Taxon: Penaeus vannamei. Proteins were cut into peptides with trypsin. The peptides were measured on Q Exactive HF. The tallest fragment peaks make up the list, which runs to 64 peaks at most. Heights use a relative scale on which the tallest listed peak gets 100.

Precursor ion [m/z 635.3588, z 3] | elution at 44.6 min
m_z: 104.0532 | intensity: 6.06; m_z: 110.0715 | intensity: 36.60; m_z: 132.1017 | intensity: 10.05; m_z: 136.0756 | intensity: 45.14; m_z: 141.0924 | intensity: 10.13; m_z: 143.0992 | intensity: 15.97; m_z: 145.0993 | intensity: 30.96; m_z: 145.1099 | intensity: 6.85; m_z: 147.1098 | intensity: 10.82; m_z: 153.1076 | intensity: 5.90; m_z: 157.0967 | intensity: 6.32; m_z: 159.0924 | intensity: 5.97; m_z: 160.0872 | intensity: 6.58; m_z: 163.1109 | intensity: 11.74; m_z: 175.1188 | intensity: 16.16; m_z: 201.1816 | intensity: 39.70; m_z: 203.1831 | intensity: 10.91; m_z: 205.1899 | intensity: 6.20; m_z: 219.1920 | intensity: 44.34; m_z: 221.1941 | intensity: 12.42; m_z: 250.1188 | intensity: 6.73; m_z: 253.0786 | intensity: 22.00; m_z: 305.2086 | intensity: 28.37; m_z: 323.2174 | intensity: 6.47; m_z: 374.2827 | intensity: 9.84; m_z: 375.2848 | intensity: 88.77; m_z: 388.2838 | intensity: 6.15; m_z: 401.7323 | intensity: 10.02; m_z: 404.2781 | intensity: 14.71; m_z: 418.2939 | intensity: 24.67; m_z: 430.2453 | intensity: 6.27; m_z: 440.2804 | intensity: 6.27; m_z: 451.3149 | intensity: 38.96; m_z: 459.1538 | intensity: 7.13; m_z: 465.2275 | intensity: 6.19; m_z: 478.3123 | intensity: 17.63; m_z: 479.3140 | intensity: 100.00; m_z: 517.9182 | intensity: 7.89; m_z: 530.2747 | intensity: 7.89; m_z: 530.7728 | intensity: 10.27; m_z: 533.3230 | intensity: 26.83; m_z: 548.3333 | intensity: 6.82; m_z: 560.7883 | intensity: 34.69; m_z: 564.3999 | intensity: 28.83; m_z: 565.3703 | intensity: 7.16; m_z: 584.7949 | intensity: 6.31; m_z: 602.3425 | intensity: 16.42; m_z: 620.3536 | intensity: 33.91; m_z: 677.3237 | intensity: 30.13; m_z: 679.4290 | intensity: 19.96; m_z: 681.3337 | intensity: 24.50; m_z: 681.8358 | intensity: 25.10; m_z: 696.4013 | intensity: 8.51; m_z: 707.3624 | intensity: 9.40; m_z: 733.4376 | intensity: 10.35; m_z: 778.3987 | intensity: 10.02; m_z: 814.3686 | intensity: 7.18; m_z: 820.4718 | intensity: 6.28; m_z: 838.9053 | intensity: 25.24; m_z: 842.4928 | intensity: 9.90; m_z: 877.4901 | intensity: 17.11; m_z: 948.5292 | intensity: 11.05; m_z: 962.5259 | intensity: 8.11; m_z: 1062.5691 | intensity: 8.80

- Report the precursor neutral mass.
  That works out to 1903.055 Da: (m/z − 1.00728) × 3.

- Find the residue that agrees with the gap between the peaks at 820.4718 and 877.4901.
  The spacing of 57.0183 matches glycine (G), whose residue mass is 57.0215.

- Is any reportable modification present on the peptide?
  Affirmative: an iTRAQ 8-plex tag on the N-terminus and an iTRAQ 8-plex tag on K11.

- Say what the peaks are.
  132.1017 (y1 +L), 564.3999 (y2 +K[iTRAQ8plex]), 679.4290 (y3 +D), 842.4928 (y4 +Y), 418.2939 (b1 +[iTRAQ8plex]-L), 533.3230 (b2 +D), 620.3536 (b3 +S), 733.4376 (b4 +L), 820.4718 (b5 +S), 877.4901 (b6 +G), 948.5292 (b7 +A), 1062.5691 (b8 +N), 602.3425 (b3-18), 136.0756 (Imm-Y)

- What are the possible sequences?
  1. [iTRAQ8plex]-LDSLSGANYDK[iTRAQ8plex]L (confidence 99%)

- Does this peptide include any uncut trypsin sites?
  1 (after K11).

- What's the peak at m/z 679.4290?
  It is y3 at m/z 679.4290: the last 3 residues (DKL), charge 1+.